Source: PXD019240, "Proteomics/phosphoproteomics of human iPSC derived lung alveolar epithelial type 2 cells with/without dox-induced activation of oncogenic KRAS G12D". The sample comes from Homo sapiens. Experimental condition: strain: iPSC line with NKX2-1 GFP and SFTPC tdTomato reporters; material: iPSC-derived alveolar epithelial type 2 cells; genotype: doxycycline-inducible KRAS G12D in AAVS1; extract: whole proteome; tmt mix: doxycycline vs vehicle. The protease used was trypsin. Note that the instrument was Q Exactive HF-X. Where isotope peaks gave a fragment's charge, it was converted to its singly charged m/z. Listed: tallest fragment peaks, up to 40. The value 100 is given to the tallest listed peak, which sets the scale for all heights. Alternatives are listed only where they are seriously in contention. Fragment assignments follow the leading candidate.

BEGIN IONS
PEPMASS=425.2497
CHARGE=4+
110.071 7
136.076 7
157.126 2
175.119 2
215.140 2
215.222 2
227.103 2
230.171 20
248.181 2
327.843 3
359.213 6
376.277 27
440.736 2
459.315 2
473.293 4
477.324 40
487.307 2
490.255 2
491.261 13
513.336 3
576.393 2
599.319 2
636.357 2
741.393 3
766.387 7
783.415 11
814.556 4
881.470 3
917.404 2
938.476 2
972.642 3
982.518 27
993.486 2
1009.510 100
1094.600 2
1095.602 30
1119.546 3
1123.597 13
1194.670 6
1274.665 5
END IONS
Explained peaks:
mz,ion
110.07,H immonium
227.10,PE internal
230.17,tag ion
359.21,b1
376.28,y1
440.74,b5(2+)
459.32,y2-H2O
477.32,y2
490.26,b2
576.39,y3
599.32,a3
766.39,b4-NH3
783.42,b4
1009.51,b6
Call: (tmt)-EMHRPELVTK(tmt), 99%
PTMs: a TMT 6/10/11-plex tag on the N-terminus and a TMT 6/10/11-plex tag on K10
Elemental formula: C69[13C]8H130N18[15N]2O20S
Explained intensity: 61%
From protein: N-alpha-acetyltransferase 25, NatB auxiliary subunit (NAA25, Q14CX7)
Protein positions: 91-100
Organism: Homo sapiens